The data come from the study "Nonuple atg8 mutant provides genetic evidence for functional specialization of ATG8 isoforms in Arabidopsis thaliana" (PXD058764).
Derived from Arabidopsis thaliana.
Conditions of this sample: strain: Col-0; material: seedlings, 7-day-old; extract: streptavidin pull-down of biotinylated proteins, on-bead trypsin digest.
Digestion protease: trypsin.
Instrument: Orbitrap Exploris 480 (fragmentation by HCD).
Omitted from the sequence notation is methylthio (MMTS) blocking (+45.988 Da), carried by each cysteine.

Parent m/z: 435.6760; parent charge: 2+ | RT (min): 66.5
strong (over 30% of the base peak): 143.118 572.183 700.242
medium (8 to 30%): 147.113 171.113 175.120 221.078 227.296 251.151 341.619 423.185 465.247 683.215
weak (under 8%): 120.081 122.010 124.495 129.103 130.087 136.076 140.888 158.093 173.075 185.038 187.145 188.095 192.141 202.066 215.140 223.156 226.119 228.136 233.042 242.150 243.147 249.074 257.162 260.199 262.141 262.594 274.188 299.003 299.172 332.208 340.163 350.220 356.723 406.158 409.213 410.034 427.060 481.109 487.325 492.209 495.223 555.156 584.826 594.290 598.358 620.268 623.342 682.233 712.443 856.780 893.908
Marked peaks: {"175.120": "y1 +R", "274.188": "y2 +V", "423.185": "y3 +C", "572.183": "y4 +C", "700.242": "y5 +Q", "171.113": "b2 +GL", "299.172": "b3 +Q", "158.093": "y1-NH3", "257.162": "y2-NH3", "406.158": "y3-NH3", "555.156": "y4-NH3", "683.215": "y5-NH3", "143.118": "a2", "221.078": "CV-CO internal", "242.150": "LQ internal", "249.074": "CV internal", "299.003": "CC internal", "427.060": "QCC internal"}
Candidate peptides:
1. GLQCCVR, 99%
Molecular formula: C32H59N11O9S4 | Error: -0.6 ppm | Explained intensity: 63% | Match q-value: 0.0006 | Measured neutral mass: 869.337 Da | Order taken from the database: G1-L2